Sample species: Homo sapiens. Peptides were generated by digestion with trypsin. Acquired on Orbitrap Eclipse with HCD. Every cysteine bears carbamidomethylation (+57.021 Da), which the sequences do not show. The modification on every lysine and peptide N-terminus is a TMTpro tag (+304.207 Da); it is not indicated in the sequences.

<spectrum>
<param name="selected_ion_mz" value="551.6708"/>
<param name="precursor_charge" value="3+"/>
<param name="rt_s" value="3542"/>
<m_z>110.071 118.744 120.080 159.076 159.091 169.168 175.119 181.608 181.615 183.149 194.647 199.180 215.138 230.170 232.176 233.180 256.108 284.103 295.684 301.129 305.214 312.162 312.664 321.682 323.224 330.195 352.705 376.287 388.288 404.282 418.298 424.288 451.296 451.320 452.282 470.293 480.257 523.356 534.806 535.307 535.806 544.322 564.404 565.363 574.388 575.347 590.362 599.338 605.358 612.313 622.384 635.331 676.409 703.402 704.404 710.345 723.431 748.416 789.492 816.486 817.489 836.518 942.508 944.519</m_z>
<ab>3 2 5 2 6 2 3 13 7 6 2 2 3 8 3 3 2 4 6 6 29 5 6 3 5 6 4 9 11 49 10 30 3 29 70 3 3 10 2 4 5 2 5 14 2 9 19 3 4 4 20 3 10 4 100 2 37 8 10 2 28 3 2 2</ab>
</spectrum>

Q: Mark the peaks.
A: y1 (451.320); y2 (565.363); y3 (622.384); y4 (723.431); y5 (836.518); b1 (404.282); b2 (590.362); b3 (704.404); b4 (817.489); y3-NH3 (605.358); a1 (376.287); a3 (676.409); a4 (789.492); internal-TG (159.076); internal-IT (215.138); internal-WN (301.129); imm(W) (159.091); tag ion (305.214)

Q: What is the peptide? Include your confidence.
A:
* VWNIITGNK: almost certain, 99%